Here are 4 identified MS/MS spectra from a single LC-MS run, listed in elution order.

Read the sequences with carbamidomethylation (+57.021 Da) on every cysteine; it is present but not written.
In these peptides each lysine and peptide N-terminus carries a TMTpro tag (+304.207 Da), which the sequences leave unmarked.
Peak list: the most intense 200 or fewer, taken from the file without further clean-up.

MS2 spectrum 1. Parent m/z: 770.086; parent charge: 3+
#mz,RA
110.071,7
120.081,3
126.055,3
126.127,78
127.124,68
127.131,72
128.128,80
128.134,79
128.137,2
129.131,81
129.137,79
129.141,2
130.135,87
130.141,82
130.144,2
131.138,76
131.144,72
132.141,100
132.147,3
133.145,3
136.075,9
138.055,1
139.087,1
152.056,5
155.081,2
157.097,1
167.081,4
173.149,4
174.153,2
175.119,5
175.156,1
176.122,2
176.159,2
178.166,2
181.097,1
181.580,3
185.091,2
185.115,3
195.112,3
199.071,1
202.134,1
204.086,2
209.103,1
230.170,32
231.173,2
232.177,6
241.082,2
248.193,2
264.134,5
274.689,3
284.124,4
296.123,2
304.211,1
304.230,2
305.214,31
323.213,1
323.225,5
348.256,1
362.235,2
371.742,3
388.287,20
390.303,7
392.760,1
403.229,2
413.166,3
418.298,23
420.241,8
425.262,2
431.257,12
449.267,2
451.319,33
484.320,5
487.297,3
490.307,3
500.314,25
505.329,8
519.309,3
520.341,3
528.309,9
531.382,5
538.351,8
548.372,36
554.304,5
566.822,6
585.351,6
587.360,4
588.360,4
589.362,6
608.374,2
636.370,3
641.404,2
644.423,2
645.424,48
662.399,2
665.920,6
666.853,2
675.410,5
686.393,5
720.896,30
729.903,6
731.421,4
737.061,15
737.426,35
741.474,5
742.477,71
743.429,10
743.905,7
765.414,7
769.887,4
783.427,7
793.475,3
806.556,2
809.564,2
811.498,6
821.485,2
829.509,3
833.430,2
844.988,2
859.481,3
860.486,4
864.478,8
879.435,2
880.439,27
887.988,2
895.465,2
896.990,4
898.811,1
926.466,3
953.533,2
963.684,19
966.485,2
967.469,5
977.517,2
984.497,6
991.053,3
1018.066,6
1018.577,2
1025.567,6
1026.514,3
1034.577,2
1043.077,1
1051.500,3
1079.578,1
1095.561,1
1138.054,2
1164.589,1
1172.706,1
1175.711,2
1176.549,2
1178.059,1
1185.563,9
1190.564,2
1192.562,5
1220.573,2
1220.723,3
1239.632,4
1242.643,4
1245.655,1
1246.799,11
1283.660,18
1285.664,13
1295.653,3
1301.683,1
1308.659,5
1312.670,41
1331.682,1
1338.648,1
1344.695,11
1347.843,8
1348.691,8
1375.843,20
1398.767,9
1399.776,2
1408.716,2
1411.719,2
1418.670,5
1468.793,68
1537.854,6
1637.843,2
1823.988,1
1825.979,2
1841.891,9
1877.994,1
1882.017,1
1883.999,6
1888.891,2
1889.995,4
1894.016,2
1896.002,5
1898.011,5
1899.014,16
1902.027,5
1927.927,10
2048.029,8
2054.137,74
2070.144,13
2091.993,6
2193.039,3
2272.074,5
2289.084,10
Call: LSMEDSKS(ph)PPPK
Chance of being right: 95%
Competing matches: none
Explained intensity: 61%
Protein match: Regulation of nuclear pre-mRNA domain-containing protein 1B (Rprd1b, Q9CSU0)
Protein positions: 127-138
Peak identities: 126.127 reporter | 127.124 reporter | 127.131 reporter | 128.128 reporter | 128.134 reporter | 128.137 reporter | 129.131 reporter | 129.137 reporter | 129.141 reporter | 130.135 reporter | 130.141 reporter | 130.144 reporter | 131.138 reporter | 131.144 reporter | 132.141 reporter | 132.147 reporter | 133.145 reporter | 274.689 y2++ | 305.214 intact tag | 323.213 y3++ | 371.742 y4++ | 390.303 a1 | 418.298 b1 | 451.319 y1 | 505.329 b2 | 548.372 y2 | 608.374 a3 | 636.370 b3 | 645.424 y3 | 665.920 y7-H3PO4++ | 737.426 prec-H3PO4+++ | 742.477 y4 | 765.414 b4 | 783.427 b9-H3PO4++ | 811.498 y5-H3PO4 | 880.439 b5 | 896.990 y11-H3PO4++ | 967.469 b6 | 1468.793 b8-H3PO4

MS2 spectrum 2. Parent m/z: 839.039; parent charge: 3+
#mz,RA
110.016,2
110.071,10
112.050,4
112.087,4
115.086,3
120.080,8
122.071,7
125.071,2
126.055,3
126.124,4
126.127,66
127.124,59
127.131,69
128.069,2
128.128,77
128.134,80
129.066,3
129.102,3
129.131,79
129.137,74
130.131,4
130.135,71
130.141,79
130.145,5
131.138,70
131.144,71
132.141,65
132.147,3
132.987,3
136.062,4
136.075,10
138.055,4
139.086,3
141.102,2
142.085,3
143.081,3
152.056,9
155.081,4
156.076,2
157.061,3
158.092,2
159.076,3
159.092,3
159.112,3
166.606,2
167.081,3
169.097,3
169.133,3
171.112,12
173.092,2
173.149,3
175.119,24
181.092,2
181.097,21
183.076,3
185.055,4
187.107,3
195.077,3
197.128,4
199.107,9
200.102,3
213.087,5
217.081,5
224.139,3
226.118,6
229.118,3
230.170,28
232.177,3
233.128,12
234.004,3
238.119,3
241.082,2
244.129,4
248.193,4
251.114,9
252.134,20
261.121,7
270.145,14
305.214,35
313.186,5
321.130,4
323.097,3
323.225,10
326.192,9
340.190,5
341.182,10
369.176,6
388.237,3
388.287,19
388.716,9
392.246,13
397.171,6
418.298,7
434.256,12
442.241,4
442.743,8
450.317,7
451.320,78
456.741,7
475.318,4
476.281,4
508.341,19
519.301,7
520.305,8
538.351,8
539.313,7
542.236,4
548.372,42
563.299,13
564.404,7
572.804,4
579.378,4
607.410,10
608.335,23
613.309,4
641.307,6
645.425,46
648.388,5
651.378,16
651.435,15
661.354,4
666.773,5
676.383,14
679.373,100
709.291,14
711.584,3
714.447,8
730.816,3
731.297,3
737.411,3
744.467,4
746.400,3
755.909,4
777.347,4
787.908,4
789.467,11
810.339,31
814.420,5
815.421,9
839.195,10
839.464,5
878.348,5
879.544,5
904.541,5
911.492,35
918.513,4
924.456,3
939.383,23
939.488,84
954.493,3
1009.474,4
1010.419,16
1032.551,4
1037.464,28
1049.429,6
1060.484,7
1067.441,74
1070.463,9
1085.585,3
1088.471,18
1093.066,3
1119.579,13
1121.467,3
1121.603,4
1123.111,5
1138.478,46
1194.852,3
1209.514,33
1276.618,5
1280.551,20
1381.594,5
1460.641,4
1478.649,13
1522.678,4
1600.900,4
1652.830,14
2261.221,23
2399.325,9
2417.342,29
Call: SFS(ph)APYPTAAAGAETCSSAER
Chance of being right: 99%
Competing matches: none
Explained intensity: 61%
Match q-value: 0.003
Protein match: Dapper homolog 3 (Dact3, Q0PHV7)
Protein positions: 186-206
Peak identities: 112.087 R-NH3 immonium | 120.080 F immonium | 126.124 reporter | 126.127 reporter | 127.124 reporter | 127.131 reporter | 128.128 reporter | 128.134 reporter | 129.131 reporter | 129.137 reporter | 130.131 reporter | 130.135 reporter | 130.141 reporter | 130.145 reporter | 131.138 reporter | 131.144 reporter | 132.141 reporter | 132.147 reporter | 136.075 Y immonium | 158.092 y1-NH3 | 175.119 y1 | 200.102 int. AAG | 226.118 int. TAA-H2O | 244.129 int. TAA | 252.134 int. PTA-H2O | 270.145 int. PTA | 305.214 intact tag | 341.182 int. PTAA | 392.246 b1 | 539.313 b2 | 608.335 b3-H3PO4 | 679.373 b4-H3PO4 | 709.291 y6 | 777.347 b4 | 810.339 y7 | 939.383 y8 | 939.488 b6-H3PO4 | 1009.474 a6 | 1010.419 y9 | 1037.464 b6 | 1049.429 y10-H2O | 1067.441 y10 | 1138.478 y11 | 1209.514 y12 | 1280.551 y13 | 1381.594 y14 | 1460.641 y15-H2O | 1478.649 y15

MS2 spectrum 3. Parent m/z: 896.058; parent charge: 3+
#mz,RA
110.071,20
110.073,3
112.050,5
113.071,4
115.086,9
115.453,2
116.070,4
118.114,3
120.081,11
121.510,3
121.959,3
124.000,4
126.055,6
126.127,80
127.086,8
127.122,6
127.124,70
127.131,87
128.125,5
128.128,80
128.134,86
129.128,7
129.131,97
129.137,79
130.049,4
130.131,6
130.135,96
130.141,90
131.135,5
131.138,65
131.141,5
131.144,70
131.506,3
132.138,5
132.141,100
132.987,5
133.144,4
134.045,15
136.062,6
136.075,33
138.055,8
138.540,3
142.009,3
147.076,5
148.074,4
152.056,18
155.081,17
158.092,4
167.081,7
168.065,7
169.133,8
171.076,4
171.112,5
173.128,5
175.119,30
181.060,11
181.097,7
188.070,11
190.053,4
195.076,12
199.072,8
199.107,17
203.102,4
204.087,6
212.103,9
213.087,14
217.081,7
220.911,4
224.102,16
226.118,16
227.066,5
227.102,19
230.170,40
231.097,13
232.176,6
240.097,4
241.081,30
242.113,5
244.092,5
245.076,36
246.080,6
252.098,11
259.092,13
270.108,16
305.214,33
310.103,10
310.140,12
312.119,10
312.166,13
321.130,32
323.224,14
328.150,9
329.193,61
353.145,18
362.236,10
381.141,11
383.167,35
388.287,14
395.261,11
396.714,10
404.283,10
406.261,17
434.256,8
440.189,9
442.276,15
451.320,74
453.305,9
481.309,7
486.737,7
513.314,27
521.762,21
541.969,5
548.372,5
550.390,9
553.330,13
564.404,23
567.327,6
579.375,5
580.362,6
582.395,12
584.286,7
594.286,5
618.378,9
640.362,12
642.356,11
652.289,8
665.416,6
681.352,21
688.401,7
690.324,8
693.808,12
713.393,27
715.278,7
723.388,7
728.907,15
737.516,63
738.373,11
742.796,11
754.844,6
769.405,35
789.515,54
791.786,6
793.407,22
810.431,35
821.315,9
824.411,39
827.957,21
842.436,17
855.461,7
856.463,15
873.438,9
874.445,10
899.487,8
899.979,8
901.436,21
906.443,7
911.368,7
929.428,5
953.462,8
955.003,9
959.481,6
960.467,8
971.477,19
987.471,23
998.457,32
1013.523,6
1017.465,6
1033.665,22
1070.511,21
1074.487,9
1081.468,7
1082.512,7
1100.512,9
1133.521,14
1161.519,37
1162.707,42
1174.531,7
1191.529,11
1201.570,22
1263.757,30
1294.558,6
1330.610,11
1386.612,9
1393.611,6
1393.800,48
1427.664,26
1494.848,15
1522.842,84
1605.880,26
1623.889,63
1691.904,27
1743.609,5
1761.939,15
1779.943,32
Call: TFSECS(ph)YPETEEEAEALPGR
Chance of being right: 98%
Competing matches: none
Explained intensity: 45%
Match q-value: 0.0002
Protein match: DENN domain-containing protein 2B (Dennd2b, Q924W7)
Protein positions: 228-247
Peak identities: 120.081 F immonium | 126.127 reporter | 127.122 reporter | 127.124 reporter | 127.131 reporter | 128.125 reporter | 128.128 reporter | 128.134 reporter | 129.128 reporter | 129.131 reporter | 129.137 reporter | 130.131 reporter | 130.135 reporter | 130.141 reporter | 131.135 reporter | 131.138 reporter | 131.141 reporter | 131.144 reporter | 132.138 reporter | 132.141 reporter | 133.144 reporter | 136.075 Y immonium | 158.092 y1-NH3 | 175.119 y1 | 305.214 intact tag | 310.140 int. PET-H2O | 312.166 y3-NH3 | 328.150 int. PET | 329.193 y3 | 406.261 b1 | 442.276 y4 | 513.314 y5 | 553.330 b2 | 640.362 b3 | 642.356 y6 | 713.393 y7 | 715.278 int. PETEEE | 769.405 b4 | 842.436 y8 | 901.436 a5 | 929.428 b5 | 953.462 y9-H2O | 971.477 y9 | 998.457 b6-H3PO4 | 1082.512 y10-H2O | 1100.512 y10 | 1161.519 b7-H3PO4 | 1201.570 y11 | 1330.610 y12 | 1427.664 y13

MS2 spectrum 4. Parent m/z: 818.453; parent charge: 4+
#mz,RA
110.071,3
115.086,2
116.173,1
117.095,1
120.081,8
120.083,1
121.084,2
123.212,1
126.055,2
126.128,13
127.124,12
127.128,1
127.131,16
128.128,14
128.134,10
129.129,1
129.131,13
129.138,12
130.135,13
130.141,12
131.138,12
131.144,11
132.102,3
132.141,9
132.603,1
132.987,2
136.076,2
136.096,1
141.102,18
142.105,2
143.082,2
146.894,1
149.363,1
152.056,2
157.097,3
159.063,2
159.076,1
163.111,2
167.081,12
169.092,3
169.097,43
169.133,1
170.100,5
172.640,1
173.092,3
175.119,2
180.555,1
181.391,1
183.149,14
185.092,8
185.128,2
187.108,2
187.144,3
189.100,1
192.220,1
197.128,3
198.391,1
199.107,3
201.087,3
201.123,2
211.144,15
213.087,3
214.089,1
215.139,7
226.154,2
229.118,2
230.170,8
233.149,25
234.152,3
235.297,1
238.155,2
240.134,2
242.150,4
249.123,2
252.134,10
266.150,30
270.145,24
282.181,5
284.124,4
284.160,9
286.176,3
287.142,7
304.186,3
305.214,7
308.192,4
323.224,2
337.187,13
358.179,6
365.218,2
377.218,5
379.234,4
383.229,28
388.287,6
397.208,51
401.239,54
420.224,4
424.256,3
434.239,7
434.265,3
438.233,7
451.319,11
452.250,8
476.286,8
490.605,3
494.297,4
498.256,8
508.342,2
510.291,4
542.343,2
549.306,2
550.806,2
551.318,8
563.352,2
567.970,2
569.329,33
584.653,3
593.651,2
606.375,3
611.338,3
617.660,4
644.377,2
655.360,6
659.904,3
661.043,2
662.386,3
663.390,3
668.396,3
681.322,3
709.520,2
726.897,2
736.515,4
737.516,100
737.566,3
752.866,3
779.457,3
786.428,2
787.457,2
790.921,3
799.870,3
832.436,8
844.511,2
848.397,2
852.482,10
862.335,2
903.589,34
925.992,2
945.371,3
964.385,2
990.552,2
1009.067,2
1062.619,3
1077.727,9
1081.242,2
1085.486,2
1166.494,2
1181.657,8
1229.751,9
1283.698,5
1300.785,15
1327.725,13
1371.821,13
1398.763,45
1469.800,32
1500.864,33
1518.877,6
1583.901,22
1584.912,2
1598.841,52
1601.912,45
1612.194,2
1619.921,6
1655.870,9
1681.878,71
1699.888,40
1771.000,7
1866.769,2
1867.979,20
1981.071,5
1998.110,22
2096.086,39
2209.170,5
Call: KPS(ph)PTQAAETPALDLPLPSVPAPATL
Chance of being right: 98%
Competing matches: none
Explained intensity: 79%
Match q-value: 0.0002
Protein match: Negative elongation factor B (Nelfb, Q8C4Y3)
Protein positions: 555-580
Peak identities: 115.086 int. AA-CO | 126.128 reporter | 127.124 reporter | 127.128 reporter | 127.131 reporter | 128.128 reporter | 128.134 reporter | 129.129 reporter | 129.131 reporter | 129.138 reporter | 130.135 reporter | 130.141 reporter | 131.138 reporter | 131.144 reporter | 132.141 reporter | 141.102 int. PA-CO | 142.105 int. PA-CO 13C | 143.082 int. AA | 157.097 int. PS-CO | 167.081 int. PS-H2O | 169.097 int. PA | 169.133 int. VP-CO | 170.100 int. PA 13C | 173.092 int. AT | 183.149 int. LP-CO | 185.092 int. PS | 185.128 int. AL | 187.108 int. SV | 197.128 int. VP | 199.107 int. PT | 201.087 int. AE | 201.123 int. LD-CO | 211.144 int. LP | 215.139 y2-H2O | 229.118 int. LD | 233.149 y2 | 234.152 y2 13C | 240.134 int. APA | 252.134 int. TPA-H2O | 266.150 int. PAP | 270.145 int. TPA | 282.181 int. PAL | 284.160 int. PSV | 286.176 y3-H2O | 304.186 y3 | 305.214 intact tag | 337.187 int. PAPA | 365.218 int. VPAP | 383.229 y4-H2O | 397.208 int. PALD | 401.239 y4 | 438.233 int. PAPAT | 452.250 int. PSVPA | 494.297 int. PLPSV | 510.291 int. PALDL | 549.306 int. PSVPAP | 551.318 y6-H2O | 569.329 y6 | 655.360 b6-H2O++ | 668.396 y7 | 709.520 a1 | 737.516 b1 | 790.921 b9-H2O++ | 852.482 y9 | 903.589 b3-H3PO4 | 1062.619 y11 | 1181.657 b5-H2O | 1229.751 b6-H3PO4 | 1300.785 b7-H3PO4 | 1327.725 b6 | 1371.821 b8-H3PO4 | 1398.763 b7 | 1469.800 b8 | 1500.864 b9-H3PO4 | 1598.841 b9 | 1601.912 b10-H3PO4 | 1681.878 b10-H2O | 1699.888 b10 | 1867.979 b12 | 1981.071 b13 | 1998.110 b14-H3PO4 | 2096.086 b14 | 2209.170 b15

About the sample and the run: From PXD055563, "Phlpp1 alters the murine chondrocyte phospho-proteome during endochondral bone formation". Organism(s): Mus musculus. Sample details: material: chondrocytes; extract: phosphopeptide enriched (Fe-NTA); fraction: 04. The protein sample was treated with trypsin for digestion. The mass spectrometer was Orbitrap Fusion Lumos.